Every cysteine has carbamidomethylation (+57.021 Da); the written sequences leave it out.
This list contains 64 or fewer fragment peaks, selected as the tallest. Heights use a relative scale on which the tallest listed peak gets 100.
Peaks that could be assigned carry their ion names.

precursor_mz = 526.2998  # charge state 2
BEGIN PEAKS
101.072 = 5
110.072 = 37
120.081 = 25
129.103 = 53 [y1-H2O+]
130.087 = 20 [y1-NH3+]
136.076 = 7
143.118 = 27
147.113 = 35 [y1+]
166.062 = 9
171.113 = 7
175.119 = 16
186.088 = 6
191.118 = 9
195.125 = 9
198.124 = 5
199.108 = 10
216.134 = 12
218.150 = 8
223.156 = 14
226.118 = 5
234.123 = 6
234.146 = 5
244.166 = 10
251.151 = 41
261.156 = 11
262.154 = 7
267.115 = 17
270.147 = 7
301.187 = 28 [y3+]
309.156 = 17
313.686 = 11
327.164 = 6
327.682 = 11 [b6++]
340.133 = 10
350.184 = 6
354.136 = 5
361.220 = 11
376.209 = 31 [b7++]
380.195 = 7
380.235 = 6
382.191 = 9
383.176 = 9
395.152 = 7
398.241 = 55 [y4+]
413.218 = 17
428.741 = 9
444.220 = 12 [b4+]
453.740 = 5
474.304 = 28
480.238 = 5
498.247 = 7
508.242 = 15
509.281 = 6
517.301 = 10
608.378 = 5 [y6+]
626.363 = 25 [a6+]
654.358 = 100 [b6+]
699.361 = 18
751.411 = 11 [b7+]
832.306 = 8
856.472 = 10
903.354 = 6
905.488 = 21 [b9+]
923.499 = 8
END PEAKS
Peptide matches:
- ASERPLPPGK 90%
PTMs: none
Error: +2.7 ppm
Matched intensity: 41%
Cleavages seen: 4 of 9
Source protein: Titin (TTN, Q8WZ42)
Organism: Homo sapiens
Neutral mass: 1050.585 Da

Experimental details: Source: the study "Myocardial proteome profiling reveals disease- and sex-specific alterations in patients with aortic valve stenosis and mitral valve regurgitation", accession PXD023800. Derived from Homo sapiens. Experimental condition: run type: pooled QC; method: Q Exactive HF-X, label-free data-dependent acquisition, unfractionated. The digest was prepared with trypsin. These are HCD spectra.